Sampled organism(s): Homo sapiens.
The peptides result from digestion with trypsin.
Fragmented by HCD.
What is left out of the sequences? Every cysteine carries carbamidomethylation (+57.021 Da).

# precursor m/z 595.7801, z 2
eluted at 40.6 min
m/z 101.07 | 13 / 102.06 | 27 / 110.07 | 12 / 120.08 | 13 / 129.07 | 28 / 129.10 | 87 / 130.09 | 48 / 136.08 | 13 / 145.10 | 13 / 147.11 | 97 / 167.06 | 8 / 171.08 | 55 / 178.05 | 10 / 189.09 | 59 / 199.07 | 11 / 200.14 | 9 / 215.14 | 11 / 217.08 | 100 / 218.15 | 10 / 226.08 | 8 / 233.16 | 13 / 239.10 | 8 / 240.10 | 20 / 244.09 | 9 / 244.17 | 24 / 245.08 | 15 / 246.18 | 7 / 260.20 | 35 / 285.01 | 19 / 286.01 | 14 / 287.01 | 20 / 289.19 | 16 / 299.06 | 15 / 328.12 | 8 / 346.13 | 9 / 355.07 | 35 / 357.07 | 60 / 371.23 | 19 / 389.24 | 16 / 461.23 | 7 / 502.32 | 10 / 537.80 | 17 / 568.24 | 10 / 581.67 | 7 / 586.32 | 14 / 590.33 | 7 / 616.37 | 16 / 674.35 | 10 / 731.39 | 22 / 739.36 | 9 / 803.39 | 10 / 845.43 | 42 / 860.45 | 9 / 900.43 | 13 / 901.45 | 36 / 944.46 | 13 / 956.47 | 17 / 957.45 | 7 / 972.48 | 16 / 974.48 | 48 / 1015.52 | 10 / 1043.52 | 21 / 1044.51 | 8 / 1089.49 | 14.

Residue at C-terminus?
It is lysine (K).

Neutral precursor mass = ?
Taking the proton mass 1.00728 off the m/z and then multiplying by 2 gives 1189.546 Da.

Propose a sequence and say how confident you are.
TDENDNLEIK (confident, 99%)

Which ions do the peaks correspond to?
immonium E = 102.06; y1-H2O = 129.10; y1-NH3 = 130.09; y1 = 147.11; a2 = 189.09; b2-H2O = 199.07; b2 = 217.08; int(EN-H2O) = 226.08; int(EN) = 244.09; int(DE) = 245.08; y2 = 260.20; b3-H2O = 328.12; b3 = 346.13; y3-H2O = 371.23; y3 = 389.24; y4 = 502.32; y6 = 731.39; y7 = 845.43; y8-H2O = 956.47; y8-NH3 = 957.45; y8 = 974.48